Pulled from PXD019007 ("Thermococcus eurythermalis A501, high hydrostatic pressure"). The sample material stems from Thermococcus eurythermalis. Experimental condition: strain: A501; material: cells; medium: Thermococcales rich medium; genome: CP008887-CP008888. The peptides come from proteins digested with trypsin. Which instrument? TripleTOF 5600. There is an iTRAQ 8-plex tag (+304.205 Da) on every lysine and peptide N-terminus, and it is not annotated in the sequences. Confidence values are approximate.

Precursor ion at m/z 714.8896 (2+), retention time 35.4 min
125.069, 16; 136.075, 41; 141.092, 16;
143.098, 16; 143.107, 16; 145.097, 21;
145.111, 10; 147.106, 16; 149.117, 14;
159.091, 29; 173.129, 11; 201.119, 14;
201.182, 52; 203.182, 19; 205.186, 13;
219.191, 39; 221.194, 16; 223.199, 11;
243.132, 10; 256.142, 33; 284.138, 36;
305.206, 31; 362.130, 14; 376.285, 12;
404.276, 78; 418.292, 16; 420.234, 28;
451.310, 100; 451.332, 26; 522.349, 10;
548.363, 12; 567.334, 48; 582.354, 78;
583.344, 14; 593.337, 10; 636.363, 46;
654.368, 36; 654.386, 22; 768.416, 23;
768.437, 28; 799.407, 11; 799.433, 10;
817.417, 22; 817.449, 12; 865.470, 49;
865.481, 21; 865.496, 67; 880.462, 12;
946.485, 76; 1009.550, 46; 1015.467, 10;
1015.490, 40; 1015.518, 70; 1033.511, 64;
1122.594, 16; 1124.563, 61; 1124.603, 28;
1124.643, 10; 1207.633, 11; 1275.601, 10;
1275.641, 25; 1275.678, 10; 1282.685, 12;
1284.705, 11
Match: DAMLTAFVTR
Certainty: tentative
Observed mass: 1427.765 Da
Assigned peaks: y9 at 1009.550, b1 at 420.234, y5 at 593.337